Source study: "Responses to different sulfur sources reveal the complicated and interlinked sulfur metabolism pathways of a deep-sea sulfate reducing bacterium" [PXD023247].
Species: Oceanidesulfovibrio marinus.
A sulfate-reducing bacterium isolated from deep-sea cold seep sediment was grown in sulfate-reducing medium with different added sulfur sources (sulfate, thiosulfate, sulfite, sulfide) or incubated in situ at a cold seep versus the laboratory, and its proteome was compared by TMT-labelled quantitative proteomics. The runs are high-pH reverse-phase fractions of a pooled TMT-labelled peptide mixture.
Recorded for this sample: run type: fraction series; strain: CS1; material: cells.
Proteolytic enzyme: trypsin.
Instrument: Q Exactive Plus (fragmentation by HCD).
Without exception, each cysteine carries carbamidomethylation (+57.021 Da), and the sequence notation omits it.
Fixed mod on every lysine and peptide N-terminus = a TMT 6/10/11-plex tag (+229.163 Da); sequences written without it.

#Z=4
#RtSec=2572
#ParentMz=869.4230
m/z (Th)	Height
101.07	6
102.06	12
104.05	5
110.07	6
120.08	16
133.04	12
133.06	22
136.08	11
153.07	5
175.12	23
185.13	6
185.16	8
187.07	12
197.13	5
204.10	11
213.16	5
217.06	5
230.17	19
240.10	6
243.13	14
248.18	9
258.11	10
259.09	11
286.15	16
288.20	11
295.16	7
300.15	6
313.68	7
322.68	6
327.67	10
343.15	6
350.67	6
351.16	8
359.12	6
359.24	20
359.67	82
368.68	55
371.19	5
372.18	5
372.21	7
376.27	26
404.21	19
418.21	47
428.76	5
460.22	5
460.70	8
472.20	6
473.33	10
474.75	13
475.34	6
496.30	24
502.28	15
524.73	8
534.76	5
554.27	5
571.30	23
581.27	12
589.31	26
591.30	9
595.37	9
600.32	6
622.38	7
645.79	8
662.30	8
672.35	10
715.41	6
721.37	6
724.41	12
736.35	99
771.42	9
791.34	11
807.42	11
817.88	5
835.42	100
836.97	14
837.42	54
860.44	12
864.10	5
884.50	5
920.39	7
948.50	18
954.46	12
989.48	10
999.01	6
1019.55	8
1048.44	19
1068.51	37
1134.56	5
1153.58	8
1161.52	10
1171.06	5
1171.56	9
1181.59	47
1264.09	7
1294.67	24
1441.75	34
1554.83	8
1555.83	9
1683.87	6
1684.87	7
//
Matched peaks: 175.12 y1, 288.20 y2, 359.24 y3, 496.30 y4, 595.37 y5, 724.41 y6, 954.46 y8, 1068.51 y9, 534.76 y9(2+), 1181.59 y10, 591.30 y10(2+), 1294.67 y11, 1441.75 y12, 721.37 y12(2+), 1554.83 y13, 1683.87 y14, 999.01 y17(2+), 1171.06 y21(2+), 1264.09 y23(2+), 502.28 b3, 589.31 b4, 736.35 b5, 835.42 b6, 948.50 b7, 1019.55 b8, 1134.56 b9, 571.30 b4-H2O, 672.35 b5-CH4SO, 771.42 b6-CH4SO, 884.50 b7-CH4SO, 807.42 a6, 185.13 internal IA, 185.16 internal VI-CO, 187.07 internal AD, 213.16 internal VI, 240.10 internal QE-H2O, 243.13 internal EI, 258.11 internal QE, 300.15 internal IAD, 359.12 internal ADGD, 371.19 internal QEI, 101.07 Q immonium, 102.06 E immonium, 104.05 M immonium, 110.07 H immonium, 120.08 F immonium, 230.17 intact tag, 1171.56 y21(2+)+i, 1555.83 y13+i, 1684.87 y14+i
Rank 1: SANSM[+15.9949]VIADGDGDGQQEIFIINDDEVHALR (almost certain, 99%)
Modifications: oxidation on M5 | Mass error: +1.6 ppm | Share of listed intensity explained: 55% | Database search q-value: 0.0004 | Specificity: one end was not made by the enzyme | Residues the ladder does not order: S1-N3, G10-D13, G14-Q16